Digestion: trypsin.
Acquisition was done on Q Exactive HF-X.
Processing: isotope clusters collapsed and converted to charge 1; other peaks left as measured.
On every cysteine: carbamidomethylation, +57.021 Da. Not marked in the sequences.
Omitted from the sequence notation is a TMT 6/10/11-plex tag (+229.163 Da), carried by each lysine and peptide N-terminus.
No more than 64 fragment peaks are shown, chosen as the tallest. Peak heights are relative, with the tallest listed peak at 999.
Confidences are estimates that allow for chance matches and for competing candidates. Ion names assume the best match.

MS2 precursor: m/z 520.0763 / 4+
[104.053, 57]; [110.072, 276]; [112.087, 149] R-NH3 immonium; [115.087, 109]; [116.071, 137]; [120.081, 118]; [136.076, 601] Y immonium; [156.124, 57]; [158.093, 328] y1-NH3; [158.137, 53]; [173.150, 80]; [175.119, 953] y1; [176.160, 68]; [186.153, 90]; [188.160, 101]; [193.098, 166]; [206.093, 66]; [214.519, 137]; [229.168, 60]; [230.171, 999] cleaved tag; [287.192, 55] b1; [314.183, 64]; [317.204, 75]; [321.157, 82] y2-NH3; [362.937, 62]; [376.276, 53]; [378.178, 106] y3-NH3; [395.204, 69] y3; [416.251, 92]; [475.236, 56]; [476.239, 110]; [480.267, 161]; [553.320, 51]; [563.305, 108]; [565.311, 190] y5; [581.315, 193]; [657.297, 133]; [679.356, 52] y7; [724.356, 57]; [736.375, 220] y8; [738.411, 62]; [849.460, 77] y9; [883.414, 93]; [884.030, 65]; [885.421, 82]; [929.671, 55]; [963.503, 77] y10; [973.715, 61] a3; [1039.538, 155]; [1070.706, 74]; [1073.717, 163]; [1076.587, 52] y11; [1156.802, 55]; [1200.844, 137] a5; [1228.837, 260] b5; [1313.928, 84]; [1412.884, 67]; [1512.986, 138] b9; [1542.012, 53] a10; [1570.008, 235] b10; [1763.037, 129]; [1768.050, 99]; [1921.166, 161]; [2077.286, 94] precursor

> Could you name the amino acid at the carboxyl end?
Arginine [R].

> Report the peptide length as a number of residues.
Residues: 14.

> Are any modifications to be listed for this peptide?
No, none.

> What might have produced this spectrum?
GKKLNIGGGGLGYR - 99%

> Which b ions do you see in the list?
b1, b5, b9 and b10.

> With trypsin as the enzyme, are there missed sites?
Missed cleavages: 2; C-terminal to K2 and K3.